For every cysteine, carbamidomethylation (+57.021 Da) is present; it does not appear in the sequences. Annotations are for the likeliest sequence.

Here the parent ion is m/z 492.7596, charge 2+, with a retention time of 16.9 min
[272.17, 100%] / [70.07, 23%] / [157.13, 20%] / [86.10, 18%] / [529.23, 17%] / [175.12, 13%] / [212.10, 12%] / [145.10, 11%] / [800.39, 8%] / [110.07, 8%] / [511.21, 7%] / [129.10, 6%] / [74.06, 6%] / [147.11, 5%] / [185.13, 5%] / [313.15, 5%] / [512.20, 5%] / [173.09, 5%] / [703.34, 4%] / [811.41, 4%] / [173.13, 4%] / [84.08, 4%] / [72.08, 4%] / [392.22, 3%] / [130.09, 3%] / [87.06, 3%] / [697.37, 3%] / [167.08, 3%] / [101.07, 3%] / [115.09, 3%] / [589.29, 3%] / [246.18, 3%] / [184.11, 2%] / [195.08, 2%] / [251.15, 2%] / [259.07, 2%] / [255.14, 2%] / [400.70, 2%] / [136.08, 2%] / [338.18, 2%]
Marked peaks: y1 (175.12); y2 (272.17); y5 (589.29); y6 (703.34); y7 (800.39); y7++ (400.70); b2 (185.13); y2-NH3 (255.14); a2 (157.13); int. PN-CO (184.11); int. PN (212.10); int. PNT (313.15); int. PNTTD (529.23); imm(P) (70.07); imm(T) (74.06); imm(L/I) (86.10); imm(N) (87.06)
Peptide: ALPNTTDPR
Probability: 99%
Precursor error: +1.1 ppm
Share of listed intensity explained: 72%
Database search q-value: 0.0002
Order taken from the database: A1-L2, T5-D7

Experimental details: Biological source: Myxococcus xanthus DK 1622. Experimental condition: strain: DK1622 derivative. The enzyme used for digestion was trypsin. Recorded on Q Exactive.